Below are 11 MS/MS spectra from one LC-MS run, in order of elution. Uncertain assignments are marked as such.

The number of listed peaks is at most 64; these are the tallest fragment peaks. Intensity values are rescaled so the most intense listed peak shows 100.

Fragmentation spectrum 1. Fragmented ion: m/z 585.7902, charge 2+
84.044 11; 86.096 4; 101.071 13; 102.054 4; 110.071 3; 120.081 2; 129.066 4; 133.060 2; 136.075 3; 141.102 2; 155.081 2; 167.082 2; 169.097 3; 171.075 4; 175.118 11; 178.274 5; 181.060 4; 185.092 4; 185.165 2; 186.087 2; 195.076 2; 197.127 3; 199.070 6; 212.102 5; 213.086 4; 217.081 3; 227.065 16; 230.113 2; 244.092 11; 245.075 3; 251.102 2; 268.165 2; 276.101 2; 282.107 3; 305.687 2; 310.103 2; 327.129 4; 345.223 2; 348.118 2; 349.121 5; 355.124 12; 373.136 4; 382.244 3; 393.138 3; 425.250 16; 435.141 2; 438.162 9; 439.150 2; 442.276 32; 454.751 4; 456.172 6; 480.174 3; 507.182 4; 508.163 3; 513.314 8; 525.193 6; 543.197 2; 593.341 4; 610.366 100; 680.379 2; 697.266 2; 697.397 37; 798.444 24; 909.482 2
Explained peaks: y1 +R (175.118) | y3 +GL (345.223) | y4 +P (442.276) | y5 +A (513.314) | y6 +P (610.366) | y6^2 (305.687) | y7 +S (697.397) | y8 +T (798.444) | b2 +ED (245.075) | b3 +Q (373.136) | y4-17 (425.250) | y6-17 (593.341) | y9-17 (909.482) | y9-18^2 (454.751) | b2-18 (227.065) | b3-18 (355.124) | b4-18 (456.172) | a1 (102.054) | a2 (217.081) | int PA-28 (141.102) | int PG (155.081) | int SP-18 (167.082) | int PA (169.097) | int SP (185.092) | int QT-18 (212.102) | int QT (230.113) | int DQ (244.092) | int PGL (268.165) | E-18 immonium (84.044) | L/I immonium (86.096) | Q immonium (101.071)
Putative IDs:
1. EDQTSPAPGLR | 99%
Bonds covered: 8 of 10
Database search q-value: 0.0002

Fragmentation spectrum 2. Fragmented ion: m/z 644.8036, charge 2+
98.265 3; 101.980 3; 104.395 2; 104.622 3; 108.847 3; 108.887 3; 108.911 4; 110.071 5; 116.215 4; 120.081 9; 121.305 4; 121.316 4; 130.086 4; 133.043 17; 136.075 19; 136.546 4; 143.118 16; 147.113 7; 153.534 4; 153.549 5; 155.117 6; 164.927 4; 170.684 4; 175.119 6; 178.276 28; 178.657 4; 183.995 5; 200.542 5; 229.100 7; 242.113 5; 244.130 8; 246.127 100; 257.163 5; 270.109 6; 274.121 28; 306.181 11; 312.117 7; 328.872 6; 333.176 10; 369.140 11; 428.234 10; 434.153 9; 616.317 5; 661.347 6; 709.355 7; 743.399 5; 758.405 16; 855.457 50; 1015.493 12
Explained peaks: y1 +K (147.113) | y3 +GE (333.176) | y6 +NTI (661.347) | y7 +P (758.405) | y8 +P (855.457) | y8^2 (428.234) | y9 +C(+57.02) (1015.493) | b2 +C(+57.02)I (274.121) | b3 +C(+57.02) (434.153) | y1-17 (130.086) | a1 (133.043) | a2 (246.127)
Putative IDs:
1. C(+57.02)IC(+57.02)PPNTIGEK | 99%
Bonds covered: 6 of 10
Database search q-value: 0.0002

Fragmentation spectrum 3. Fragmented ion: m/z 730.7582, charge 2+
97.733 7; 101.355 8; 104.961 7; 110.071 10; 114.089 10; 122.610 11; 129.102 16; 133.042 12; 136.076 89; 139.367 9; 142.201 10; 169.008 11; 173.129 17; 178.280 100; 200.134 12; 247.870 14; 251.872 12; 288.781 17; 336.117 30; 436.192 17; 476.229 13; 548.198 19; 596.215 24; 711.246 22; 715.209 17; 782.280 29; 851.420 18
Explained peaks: none
Putative IDs: no peptide assigned

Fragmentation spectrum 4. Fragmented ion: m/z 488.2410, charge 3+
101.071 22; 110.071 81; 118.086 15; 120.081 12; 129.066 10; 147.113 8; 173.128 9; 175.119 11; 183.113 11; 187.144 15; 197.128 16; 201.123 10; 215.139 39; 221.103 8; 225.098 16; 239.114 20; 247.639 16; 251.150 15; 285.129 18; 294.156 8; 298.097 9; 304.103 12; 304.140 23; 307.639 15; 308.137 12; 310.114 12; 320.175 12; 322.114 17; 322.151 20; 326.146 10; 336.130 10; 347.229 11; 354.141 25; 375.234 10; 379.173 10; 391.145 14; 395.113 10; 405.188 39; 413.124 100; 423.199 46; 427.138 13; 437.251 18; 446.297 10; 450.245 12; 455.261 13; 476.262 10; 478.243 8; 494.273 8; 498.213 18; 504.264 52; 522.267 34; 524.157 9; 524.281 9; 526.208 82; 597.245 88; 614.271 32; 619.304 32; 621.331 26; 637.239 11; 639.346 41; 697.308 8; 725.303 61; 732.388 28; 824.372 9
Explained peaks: y1 +R (175.119) | y3 +FQ (450.245) | y5 +DC(+57.02) (725.303) | b6-18 (524.281) | Q immonium (101.071) | F immonium (120.081)
Putative IDs:
1. TGGTPKVPDC(+57.02)FQR | 85%
Bonds covered: 3 of 12
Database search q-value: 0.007

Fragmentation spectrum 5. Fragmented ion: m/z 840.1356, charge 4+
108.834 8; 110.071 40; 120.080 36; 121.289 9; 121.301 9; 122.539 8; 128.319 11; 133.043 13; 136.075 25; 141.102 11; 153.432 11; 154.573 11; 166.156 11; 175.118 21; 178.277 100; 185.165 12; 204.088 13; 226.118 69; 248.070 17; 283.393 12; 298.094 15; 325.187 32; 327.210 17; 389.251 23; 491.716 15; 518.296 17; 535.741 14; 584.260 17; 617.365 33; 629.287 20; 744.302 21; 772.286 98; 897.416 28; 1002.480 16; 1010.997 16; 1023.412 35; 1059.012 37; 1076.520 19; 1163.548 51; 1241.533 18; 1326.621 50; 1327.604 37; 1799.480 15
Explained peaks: y1 +R (175.118) | y3 +TI (389.251) | y4 +E (518.296) | y5 +V (617.365) | y9 (1076.520) | y10 +S (1163.548) | y11 +Y (1326.621) | y18^2 (1059.012) | b2 +SC(+57.02) (248.070) | b6 (772.286) | b9 +PPG (1023.412) | b11 +FA (1241.533) | b16^2 (897.416) | int PQ (226.118) | int PQV (325.187) | H immonium (110.071) | F immonium (120.080) | C(cam) immonium (133.043) | Y immonium (136.075)
Putative IDs:
1. SC(+57.02)VQHC(+57.02)PPGFAPQVLDTHYSTENDVETIR | 90%
Bonds covered: 12 of 28
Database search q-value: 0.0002

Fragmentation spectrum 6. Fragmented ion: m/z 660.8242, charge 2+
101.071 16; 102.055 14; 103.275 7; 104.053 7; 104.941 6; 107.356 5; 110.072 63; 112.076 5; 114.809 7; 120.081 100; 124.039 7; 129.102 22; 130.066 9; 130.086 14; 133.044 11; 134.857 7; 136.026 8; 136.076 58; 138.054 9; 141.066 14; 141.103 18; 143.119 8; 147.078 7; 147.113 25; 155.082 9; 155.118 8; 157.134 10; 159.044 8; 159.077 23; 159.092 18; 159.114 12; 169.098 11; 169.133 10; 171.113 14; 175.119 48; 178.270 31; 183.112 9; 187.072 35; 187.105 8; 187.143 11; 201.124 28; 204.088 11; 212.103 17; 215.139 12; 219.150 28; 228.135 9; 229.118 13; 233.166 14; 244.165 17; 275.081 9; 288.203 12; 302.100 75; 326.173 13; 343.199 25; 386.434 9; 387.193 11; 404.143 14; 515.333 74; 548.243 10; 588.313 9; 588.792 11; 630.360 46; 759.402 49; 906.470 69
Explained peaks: y1 +R (175.119) | y2 +I (288.203) | y5 +GGI (515.333) | y6 +D (630.360) | y7 +E (759.402) | y8 +F (906.470) | b2 +GE (187.072) | b3 +D (302.100) | a2 (159.077) | int GI-28 (143.119) | int GI (171.113) | int DL-28 (201.124) | int GGI (228.135) | int DL (229.118) | E immonium (102.055) | F immonium (120.081)
Putative IDs:
1. GEDLFEDGGIIR | 99%
Bonds covered: 8 of 11
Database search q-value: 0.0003

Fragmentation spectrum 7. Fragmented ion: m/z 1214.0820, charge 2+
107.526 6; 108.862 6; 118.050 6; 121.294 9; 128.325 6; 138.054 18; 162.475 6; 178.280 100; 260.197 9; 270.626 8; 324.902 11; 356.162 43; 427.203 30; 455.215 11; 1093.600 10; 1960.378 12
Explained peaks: y2 +LK (260.197) | y9 (1093.600) | b3 +(-17.03)-QMI (356.162) | b4 +A (427.203) | int PEEV (455.215)
Putative IDs:
1. (-17.03)-QMIAVADENQNHHLEPEEVLK | 60%

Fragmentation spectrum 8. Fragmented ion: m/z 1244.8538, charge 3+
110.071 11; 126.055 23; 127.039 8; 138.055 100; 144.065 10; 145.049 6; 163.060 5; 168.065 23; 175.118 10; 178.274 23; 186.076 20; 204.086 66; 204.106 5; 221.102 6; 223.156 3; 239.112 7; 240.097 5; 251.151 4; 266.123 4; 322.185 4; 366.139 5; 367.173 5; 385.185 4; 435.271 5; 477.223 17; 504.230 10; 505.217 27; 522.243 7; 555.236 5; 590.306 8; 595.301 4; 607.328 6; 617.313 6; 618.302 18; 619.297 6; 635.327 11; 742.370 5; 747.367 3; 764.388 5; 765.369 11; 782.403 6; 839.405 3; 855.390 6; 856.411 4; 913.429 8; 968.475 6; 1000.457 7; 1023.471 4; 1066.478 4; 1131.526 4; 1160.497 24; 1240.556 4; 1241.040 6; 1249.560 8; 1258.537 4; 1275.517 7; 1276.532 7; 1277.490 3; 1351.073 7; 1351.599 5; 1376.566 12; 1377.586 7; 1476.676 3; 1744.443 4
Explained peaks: none
Putative IDs: unknown

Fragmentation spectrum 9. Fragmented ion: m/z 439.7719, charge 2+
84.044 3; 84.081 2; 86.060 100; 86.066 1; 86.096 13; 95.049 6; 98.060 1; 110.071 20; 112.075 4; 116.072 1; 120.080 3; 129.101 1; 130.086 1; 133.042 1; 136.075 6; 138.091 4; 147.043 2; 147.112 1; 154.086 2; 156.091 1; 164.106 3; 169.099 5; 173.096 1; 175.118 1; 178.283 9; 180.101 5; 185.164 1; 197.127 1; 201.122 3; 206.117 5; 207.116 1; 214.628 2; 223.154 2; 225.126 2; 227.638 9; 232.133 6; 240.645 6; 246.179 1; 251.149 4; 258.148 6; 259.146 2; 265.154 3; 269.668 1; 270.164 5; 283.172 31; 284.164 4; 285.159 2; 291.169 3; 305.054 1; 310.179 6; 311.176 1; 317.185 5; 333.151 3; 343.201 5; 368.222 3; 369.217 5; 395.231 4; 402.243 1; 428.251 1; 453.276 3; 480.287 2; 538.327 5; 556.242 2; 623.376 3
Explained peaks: none
Putative IDs: none found

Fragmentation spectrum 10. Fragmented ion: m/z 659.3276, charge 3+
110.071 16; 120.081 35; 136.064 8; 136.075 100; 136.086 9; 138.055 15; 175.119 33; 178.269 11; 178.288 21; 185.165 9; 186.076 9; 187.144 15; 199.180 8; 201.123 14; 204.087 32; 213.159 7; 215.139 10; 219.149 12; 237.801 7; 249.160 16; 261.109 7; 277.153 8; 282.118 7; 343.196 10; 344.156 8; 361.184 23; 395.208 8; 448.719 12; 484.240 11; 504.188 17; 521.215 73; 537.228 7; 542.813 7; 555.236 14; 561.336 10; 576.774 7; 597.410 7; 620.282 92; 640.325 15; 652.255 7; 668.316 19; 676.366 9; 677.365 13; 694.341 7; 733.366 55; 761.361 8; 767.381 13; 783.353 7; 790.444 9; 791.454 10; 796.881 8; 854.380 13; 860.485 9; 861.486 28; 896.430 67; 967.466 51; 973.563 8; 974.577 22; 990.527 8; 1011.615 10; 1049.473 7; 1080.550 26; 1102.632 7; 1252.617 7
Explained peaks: none
Putative IDs: unassigned
Seems to contain ions of: TLQLALDLVSSR (2+), giving y1 (175.119) | b2 (215.139) | b3 (343.196) | y5 (561.336) | y6 (676.366) | y8 (860.485) | y9 (973.563)

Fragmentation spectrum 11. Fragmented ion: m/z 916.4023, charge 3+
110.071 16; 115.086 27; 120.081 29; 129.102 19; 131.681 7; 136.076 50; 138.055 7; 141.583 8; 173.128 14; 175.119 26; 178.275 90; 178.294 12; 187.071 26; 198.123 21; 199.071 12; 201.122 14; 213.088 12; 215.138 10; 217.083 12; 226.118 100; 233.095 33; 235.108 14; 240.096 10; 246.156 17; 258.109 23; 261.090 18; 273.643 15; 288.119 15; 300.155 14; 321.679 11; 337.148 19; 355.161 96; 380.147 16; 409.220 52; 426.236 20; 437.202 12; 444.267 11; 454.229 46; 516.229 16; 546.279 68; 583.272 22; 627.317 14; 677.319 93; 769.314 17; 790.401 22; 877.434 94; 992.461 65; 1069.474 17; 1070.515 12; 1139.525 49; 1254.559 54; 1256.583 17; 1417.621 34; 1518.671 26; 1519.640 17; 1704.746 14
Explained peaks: y1 +R (175.119) | y2 +A (246.156) | y3 +Y (409.220) | y4 +H (546.279) | y4^2 (273.643) | y5 +M (677.319) | y6 +I (790.401) | y7 +S (877.434) | y8 +D (992.461) | y9 +F (1139.525) | y10 +D (1254.559) | y11 +Y (1417.621) | y12 +T (1518.671) | y14 +GE (1704.746) | b2 +ME (261.090) | a2 (233.095) | int SL-28 (173.128) | int GE (187.071) | int PQ-28 (198.123) | int ES-18 (199.071) | int SL (201.122) | int ES (217.083) | int PQ (226.118) | int YA (235.108) | int QE-18 (240.096) | int QE (258.109) | int GET (288.119) | int LGE (300.155) | int EPQ-18 (337.148) | int EPQ (355.161) | int TYD (380.147) | int PQEV (454.229) | int PQEVE (583.272) | H immonium (110.071) | F immonium (120.081) | Y immonium (136.076)
Putative IDs:
1. MEPQEVESLGETYDFDSIMHYAR | 99%
Bonds covered: 14 of 22
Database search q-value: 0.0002

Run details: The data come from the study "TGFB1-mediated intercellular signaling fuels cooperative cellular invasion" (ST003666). The sample was sourced from Homo sapiens. Conditioned media from leader and follower cultures; label-free LC-MS/MS proteomics on Orbitrap Fusion Lumos, searched against human UniProtKB/Swiss-Prot. Recorded for this sample: material: conditioned medium; strain: follower subpopulation. The proteins were cleaved with trypsin. Mass spectrometer: Thermo Orbitrap Fusion Lumos Tribrid. Fragmentation method: HCD.